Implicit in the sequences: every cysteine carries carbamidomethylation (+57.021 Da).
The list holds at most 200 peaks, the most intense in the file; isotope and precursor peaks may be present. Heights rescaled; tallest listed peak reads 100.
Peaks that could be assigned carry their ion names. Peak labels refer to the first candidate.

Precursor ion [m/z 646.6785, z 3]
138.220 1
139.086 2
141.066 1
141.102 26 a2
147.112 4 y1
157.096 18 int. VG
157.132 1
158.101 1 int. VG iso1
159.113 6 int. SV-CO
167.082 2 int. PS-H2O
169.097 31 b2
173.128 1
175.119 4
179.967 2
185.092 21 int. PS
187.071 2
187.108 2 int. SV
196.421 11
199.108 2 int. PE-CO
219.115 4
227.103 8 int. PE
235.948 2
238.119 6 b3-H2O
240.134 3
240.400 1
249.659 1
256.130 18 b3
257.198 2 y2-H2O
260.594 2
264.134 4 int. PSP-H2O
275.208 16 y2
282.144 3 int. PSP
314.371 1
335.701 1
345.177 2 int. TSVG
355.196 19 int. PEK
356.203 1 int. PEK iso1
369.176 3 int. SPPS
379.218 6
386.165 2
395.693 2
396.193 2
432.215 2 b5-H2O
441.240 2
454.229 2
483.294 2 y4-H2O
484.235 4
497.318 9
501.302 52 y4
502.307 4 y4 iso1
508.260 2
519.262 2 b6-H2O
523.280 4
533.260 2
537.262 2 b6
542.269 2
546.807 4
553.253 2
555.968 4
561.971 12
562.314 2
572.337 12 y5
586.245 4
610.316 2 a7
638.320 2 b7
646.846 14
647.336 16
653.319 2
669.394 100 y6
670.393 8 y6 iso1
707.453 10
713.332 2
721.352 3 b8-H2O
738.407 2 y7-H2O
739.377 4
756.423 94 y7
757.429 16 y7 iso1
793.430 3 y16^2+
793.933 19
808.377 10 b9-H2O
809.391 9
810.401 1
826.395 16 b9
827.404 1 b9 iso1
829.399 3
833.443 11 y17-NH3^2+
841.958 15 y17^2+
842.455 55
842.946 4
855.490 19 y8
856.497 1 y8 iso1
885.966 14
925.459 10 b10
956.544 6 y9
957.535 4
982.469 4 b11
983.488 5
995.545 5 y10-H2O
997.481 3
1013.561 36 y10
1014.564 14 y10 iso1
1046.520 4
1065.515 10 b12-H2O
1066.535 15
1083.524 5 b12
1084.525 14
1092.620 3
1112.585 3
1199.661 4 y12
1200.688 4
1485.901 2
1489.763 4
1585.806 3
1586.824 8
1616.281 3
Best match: APSPPSTTSVGTVSPAPEKK
Assignment confidence: near certain, 99%
Elemental formula: C84H140N22O30
Theoretical neutral mass: 1937.0106 Da
Share of listed intensity explained: 66%
Cleavages seen: 16 of 19
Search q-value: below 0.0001
From protein: 5',5'''-P-1,P-4-tetraphosphate phosphorylase 2 (SMACR_12879, A0A8S8ZGK1)
Residues: 77-96
Neutral mass: 1937.014 Da

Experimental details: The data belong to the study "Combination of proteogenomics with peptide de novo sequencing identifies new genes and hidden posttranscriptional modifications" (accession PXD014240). The sample under study is from Sordaria macrospora. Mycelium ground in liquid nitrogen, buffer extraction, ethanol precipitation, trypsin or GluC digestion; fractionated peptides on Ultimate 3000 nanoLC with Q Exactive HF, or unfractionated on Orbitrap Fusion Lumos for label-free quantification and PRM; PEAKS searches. Sample conditions: strain: R19027 (wild type); genotype: wild type; genome: PRJNA391581; material: mycelium; time: 7 days; medium: BMM liquid medium; method: trypsin digestion, pH 8. The protein sample was treated with trypsin for digestion.